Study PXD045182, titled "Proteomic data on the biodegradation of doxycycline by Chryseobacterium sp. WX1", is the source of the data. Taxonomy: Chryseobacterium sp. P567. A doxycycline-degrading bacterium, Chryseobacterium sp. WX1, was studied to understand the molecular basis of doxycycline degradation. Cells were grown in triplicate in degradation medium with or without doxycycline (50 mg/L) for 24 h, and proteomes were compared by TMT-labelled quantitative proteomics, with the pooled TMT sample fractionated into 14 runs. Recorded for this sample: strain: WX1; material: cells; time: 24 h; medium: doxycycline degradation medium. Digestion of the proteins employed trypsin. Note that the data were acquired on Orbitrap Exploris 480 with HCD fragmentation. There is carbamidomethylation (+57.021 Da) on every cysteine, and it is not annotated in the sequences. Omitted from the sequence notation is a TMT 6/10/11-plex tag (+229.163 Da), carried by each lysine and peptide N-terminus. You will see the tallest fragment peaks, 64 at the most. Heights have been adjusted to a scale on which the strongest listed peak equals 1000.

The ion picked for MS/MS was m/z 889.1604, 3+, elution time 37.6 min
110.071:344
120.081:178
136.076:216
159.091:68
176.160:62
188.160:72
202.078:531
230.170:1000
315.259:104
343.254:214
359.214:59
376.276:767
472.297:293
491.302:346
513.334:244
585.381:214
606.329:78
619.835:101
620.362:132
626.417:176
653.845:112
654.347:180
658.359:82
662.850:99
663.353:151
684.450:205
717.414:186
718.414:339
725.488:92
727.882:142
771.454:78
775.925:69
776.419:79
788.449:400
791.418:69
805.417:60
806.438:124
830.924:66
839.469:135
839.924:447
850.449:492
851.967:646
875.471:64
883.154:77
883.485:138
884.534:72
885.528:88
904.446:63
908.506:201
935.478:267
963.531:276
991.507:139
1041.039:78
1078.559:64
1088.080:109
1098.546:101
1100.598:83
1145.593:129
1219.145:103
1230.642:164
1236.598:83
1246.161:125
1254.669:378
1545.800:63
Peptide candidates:
#1 LELVSNTEDKDLPFDDK | 99%
Matched intensity: 52%
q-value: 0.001
Protein match: Uncharacterized protein (EU348_05815, A0A411DK34)
Protein positions: 237-253
Stretches of unproven order: S5-N6, T7-E8, P13-F14
Annotated peaks:
- 376.276: y1+
- 491.302: y2+
- 606.329: y3+
- 850.449: y5+
- 963.531: y6+
- 1078.559: y7+
- 718.414: y8++
- 775.925: y9++
- 991.507: y13++
- 1041.039: y14++
- 343.254: b1+
- 472.297: b2+
- 585.381: b3+
- 684.450: b4+
- 885.528: b6+
- 1230.642: b9+
- 851.967: b11++
- 908.506: b12++
- 1088.080: b15++
- 1145.593: b16++
- 315.259: a1+
- 883.154: precursor-H2O+++
- 883.485: precursor-NH3+++
- 120.081: imm(F)
- 230.170: whole tag